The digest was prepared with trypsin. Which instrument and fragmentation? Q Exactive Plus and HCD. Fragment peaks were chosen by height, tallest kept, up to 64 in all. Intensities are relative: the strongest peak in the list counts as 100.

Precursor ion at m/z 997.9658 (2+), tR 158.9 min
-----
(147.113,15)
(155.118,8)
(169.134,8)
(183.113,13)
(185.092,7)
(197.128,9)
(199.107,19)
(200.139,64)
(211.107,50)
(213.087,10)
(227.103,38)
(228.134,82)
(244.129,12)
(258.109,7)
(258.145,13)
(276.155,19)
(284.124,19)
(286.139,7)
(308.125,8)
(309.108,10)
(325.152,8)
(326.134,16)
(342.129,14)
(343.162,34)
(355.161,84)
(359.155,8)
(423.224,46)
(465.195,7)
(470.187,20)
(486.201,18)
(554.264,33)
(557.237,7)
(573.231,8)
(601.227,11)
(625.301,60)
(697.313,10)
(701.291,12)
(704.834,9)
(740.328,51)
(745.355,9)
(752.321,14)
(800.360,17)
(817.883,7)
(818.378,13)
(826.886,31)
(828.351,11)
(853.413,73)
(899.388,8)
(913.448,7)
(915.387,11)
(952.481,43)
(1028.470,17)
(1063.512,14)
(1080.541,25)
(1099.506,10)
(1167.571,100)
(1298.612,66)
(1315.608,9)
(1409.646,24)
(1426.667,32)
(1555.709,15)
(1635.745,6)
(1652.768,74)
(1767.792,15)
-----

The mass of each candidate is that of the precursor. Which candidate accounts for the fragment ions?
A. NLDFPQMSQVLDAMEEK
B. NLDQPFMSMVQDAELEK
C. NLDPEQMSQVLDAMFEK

C

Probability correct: 0.99
What each peak is:
- y10, 1167.571
- int(PEQ), 355.161
- b2, 228.134
- y14, 1652.768
- y7, 853.413
- y11, 1298.612
- a2, 200.139
- y5, 625.301
- y6, 740.328
- b2-NH3, 211.107
- y3, 423.224
- y8, 952.481
- int(PE), 227.103
- b3, 343.162
- y4, 554.264
- y12, 1426.667
- y14++, 826.886
- y9, 1080.541
- y12-NH3, 1409.646
- int(DPEQ), 470.187
- y2, 276.155
- int(PE-CO), 199.107
- int(PEQM), 486.201
- a7, 800.360
- b3-NH3, 326.134
- y15, 1767.792
- y1, 147.113
- y13, 1555.709
- y9-NH3, 1063.512
- int(DPE), 342.129
- y14-NH3++, 818.378
- y2-H2O, 258.145
- int(PEQMSQ), 701.291
- b7, 828.351
- b8, 915.387
- int(DP), 213.087
- b6, 697.313
- y12-H2O++, 704.834
- int(PEQMS), 573.231
- b3-H2O, 325.152
- int(DP-CO), 185.092
- int(EQ), 258.109
- y14-H2O++, 817.883
- y14-NH3, 1635.745